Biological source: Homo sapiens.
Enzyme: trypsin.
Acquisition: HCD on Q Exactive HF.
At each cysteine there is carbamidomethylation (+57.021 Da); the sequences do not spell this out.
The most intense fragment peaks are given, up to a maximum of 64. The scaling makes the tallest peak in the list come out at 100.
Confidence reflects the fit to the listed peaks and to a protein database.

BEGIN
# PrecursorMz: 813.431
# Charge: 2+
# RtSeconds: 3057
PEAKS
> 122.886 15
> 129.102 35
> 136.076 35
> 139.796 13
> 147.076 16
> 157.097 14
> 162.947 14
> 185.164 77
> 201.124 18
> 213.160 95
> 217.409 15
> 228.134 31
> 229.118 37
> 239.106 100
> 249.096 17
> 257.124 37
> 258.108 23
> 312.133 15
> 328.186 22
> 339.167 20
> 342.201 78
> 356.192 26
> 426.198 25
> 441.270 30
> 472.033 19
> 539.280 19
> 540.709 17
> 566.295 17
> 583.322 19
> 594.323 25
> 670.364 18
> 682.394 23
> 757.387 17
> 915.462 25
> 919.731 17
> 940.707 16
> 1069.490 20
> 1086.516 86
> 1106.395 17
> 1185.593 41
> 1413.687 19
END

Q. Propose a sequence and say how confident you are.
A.
1. LVEVVGNGTYGQVYK: confident

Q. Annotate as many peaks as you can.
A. y1-H2O+ = 129.10 | Y immonium = 136.08 | internal VG = 157.10 | a2+ = 185.16 | internal VE-CO = 201.12 | b2+ = 213.16 | internal QV = 228.13 | internal VE = 229.12 | internal VEV = 328.19 | b3+ = 342.20 | b4+ = 441.27 | y5+ = 594.32 | y6+ = 757.39 | y8+ = 915.46 | y10-NH3+ = 1069.49 | y10+ = 1086.52 | y11+ = 1185.59 | y13+ = 1413.69

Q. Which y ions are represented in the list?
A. y5, y6, y8, y10, y11 and y13.